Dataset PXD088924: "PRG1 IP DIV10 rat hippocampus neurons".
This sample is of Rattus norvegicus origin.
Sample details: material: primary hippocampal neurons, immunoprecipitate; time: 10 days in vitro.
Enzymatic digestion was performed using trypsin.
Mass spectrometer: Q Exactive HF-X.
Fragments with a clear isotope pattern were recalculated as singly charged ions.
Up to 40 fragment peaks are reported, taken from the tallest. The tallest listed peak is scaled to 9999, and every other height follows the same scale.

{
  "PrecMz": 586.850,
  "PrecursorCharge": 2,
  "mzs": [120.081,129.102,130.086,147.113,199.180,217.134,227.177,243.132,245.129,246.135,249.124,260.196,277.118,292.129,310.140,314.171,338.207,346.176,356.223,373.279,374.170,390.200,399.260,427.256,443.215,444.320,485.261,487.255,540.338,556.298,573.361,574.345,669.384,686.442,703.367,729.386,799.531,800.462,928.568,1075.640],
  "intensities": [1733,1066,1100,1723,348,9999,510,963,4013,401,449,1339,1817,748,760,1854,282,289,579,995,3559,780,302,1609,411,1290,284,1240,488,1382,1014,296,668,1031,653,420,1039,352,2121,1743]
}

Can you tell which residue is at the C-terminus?
Lysine, symbol K.

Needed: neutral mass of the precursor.
First m/z − 1.00728, then × 2: 1171.685 Da.

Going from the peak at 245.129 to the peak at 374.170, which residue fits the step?
The difference is 129.041, which corresponds to glutamate (E), residue mass 129.043.

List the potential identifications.
PFELIEALLK (99%)

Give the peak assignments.
217.13: a2+; 245.13: b2+; 374.17: b3+; 928.57: y8+; 314.17: internal-IEA; 277.12: internal-FE; 1075.64: y9+; 120.08: imm(F); 147.11: y1+; 427.26: internal-LIEA; 260.20: y2+; 444.32: y4+; 487.26: b4+; 130.09: y1-NH3+; 129.10: y1-H2O+; 799.53: y7+; 686.44: y6+; 573.36: y5+; 373.28: y3+; 243.13: internal-EL; 390.20: internal-FEL; 227.18: internal-LI; 249.12: internal-FE-CO; 729.39: b6+; 199.18: internal-LI-CO; 346.18: a3+; 485.26: internal-ELIE

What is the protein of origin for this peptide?
ATP-dependent RNA helicase A (Dhx9, A0A8I6ABZ7), residues 636 to 645.

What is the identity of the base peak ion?
Peak at m/z 217.134, assigned a2+: the first 2 residues (PF), charge 1+, minus CO.

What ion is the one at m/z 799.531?
The ion y7+ accounts for m/z 799.531: the last 7 residues (LIEALLK), charge 1+.

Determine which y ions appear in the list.
y1, y2, y3, y4, y5, y6, y7, y8 and y9.